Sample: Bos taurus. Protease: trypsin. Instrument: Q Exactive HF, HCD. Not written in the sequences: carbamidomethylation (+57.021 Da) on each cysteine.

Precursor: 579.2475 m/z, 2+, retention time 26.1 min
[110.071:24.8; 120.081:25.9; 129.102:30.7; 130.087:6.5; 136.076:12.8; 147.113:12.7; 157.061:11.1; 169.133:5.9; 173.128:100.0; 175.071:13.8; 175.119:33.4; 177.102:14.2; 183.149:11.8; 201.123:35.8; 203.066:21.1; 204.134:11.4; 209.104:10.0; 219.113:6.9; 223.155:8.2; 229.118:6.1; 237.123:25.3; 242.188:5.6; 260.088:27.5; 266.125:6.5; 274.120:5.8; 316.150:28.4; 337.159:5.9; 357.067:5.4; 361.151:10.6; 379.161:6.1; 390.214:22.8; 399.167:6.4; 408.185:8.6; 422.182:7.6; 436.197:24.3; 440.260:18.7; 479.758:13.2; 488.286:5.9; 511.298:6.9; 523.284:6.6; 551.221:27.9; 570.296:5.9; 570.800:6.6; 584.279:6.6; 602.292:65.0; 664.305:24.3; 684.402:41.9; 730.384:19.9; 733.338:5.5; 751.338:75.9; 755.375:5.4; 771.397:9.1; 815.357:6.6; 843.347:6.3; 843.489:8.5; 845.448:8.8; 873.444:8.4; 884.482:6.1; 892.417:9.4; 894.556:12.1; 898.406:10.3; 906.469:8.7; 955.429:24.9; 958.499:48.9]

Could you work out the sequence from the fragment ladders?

Taking the precursor at m/z 579.2475 with its charge of 2+, we get a neutral mass of 1156.480 Da.

y ions, from the C-terminus, starting at water plus a proton (19.018):
y1 175.119: +156.101 = R
y3 436.197: +261.078 = a gap consistent with C(+57.02) + T, or M(+15.99) + N
y4 551.221: +115.024 = D
y5 664.305: +113.084 = L/I
y6 751.338: +87.033 = S
y7 898.406: +147.068 = F
y8 955.429: +57.023 = G
Last y -> MH+ (whole peptide): 202.06 = a gap consistent with A + M, or D + S

b series from the N-terminal end, starting value H+ (1.007):
b2 203.066: +202.059 = a gap consistent with A + M, or D + S
b3 260.088: +57.022 = G

So far the sequence reads {202.059}GFSLD{261.078}R, with masses in place of the unread parts. Leu and Ile weigh the same, so both are written L.

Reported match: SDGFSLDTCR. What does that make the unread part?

202.059 = SD (calculated 202.059)
261.078 = TC[Carbamidomethyl] (calculated 261.078)
Total: 1156.482 Da calculated, 1156.480 Da from the precursor.

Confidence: firm
Annotated peaks: 120.08 = F immonium; 175.07 = a2; 175.12 = y1; 203.07 = b2; 260.09 = b3; 436.20 = y3; 551.22 = y4; 664.31 = y5; 751.34 = y6; 898.41 = y7; 955.43 = y8
Probable co-eluting peptide: TVDLKPDWGK/2 at m/z 579.81, with 147.11 = y1; 201.12 = b2; 204.13 = y2; 316.15 = b3; 390.21 = y3; 602.29 = y5; 730.38 = y6; 958.50 = y8